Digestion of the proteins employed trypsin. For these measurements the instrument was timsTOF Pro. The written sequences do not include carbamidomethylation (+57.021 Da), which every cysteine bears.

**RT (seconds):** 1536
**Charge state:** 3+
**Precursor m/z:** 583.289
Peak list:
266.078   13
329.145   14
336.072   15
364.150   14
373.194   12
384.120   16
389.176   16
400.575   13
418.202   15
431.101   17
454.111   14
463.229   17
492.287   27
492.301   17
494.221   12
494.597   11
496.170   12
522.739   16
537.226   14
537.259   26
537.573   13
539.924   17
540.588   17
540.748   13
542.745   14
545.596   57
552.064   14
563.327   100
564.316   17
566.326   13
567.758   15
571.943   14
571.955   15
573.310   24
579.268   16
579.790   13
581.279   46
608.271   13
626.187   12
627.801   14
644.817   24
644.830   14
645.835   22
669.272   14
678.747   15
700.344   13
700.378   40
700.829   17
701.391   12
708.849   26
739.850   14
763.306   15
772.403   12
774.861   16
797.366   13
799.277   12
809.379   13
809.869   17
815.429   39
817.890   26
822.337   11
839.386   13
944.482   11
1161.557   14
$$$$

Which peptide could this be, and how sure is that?
LSMQKSMQNHAAVFR
Confidence in the match: 0.99

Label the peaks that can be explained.
492.29 [y_4]; 563.33 [y_5]; 700.38 [y_6]; 537.26 [y_9²⁺]; 644.83 [y_11²⁺]; 708.85 [y_12²⁺]; 817.89 [y_14²⁺]; 545.60 [y_14³⁺]; 463.23 [y_8-NH3²⁺]; 700.34 [y_12-NH3²⁺]; 809.38 [y_14-NH3²⁺]